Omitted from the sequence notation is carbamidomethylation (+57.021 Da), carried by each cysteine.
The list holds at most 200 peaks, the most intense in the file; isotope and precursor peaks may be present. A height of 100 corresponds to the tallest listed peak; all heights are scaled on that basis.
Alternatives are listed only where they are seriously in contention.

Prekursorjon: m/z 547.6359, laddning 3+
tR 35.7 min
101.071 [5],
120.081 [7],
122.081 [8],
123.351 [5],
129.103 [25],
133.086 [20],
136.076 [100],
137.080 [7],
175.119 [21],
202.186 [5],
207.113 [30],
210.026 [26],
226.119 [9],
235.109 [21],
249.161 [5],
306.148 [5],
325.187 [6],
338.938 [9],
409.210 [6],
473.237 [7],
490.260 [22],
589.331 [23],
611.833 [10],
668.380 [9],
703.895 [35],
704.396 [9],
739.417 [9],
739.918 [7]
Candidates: {"YAALYQPLFDKRR": "90%"}
Modified residues: none; Molecular formula: C77H117N21O19; Precursor mass error: +1.5 ppm; Share of listed intensity explained: 64%; Bonds covered: 5 of 12; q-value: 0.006; Precursor neutral mass: 1639.886 Da; Stretches of unproven order: Y5-R12
Fragment assignments: 175.119 -> y1 | 611.833 -> y9++ | 668.380 -> y10++ | 703.895 -> y11++ | 739.417 -> y12++ | 235.109 -> b2 | 306.148 -> b3 | 207.113 -> a2 | 226.119 -> int. QP | 473.237 -> int. PLFD | 101.071 -> imm Q | 120.081 -> imm F | 136.076 -> imm Y | 137.080 -> imm Y M+1 | 704.396 -> y11++ M+1 | 739.918 -> y12++ M+1

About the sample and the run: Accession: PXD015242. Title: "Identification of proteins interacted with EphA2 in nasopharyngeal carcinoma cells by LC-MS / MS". Organism: Homo sapiens. Sample details: strain: 5-8F nasopharyngeal carcinoma cell line; material: cell lysate; health: nasopharyngeal carcinoma; extract: anti-EphA2 co-immunoprecipitate, SDS-PAGE in-gel tryptic digest. The sample was digested using trypsin. MS/MS on Q Exactive, fragmentation by HCD.